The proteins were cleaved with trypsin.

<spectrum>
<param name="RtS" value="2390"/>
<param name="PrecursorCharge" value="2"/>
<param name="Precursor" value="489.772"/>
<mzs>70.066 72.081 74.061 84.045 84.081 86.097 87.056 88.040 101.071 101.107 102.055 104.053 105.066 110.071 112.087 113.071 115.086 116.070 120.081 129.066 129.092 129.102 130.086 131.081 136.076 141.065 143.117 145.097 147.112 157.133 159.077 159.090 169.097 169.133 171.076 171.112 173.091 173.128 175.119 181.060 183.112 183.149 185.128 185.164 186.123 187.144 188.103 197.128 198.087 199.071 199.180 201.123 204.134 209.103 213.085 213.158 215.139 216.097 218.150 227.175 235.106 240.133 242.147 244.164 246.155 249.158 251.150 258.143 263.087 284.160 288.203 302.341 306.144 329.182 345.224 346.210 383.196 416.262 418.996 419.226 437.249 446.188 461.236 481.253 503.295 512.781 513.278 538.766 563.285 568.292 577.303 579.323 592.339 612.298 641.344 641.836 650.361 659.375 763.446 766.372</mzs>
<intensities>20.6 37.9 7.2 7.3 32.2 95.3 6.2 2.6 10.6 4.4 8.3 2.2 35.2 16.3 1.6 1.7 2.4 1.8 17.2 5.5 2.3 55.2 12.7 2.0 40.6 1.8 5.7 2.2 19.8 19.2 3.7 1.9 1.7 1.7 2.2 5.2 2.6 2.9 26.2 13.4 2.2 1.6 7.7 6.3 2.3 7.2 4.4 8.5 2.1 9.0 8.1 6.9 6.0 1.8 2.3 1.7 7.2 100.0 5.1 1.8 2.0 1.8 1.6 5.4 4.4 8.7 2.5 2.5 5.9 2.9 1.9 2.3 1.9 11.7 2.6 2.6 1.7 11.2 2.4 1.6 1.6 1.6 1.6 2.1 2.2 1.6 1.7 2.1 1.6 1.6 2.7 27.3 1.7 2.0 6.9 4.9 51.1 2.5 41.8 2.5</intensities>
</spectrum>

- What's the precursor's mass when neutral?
  The value is 977.529 Da, the product of (m/z − 1.00728) and 2.

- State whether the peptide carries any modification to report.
  No modification to report.

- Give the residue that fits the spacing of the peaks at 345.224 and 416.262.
  A residue mass of 71.037, that of alanine (A), matches the observed gap of 71.038.

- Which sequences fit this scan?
  SQIAYAVAR
Reliability: 0.99

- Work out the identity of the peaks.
  imm V at 72.081; imm Q-NH3 at 84.045; imm L/I at 86.097; imm Q at 101.071; imm R-NH3 at 112.087; imm Y at 136.076; internal AV-CO at 143.117; internal IA-CO at 157.133; internal AV at 171.112; y1 at 175.119; internal IA at 185.128; a2 at 188.103; b2-H2O at 198.087; b2-NH3 at 199.071; b2 at 216.097; internal AY at 235.106; internal QI at 242.147; y2 at 246.155; internal AYA at 306.144; b3 at 329.182; y3 at 345.224; b4-NH3 at 383.196; y4 at 416.262; internal IAYA at 419.226; p-NH3(2+) at 481.253; b5 at 563.285; y5 at 579.323; y6 at 650.361; y7 at 763.446

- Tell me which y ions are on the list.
  y1, y2, y3, y4, y5, y6 and y7.

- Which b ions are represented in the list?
  b2, b3 and b5.

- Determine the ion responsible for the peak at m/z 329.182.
  The peak at m/z 329.182 is assigned to b3, which represents the first 3 residues (SQI), charge 1+.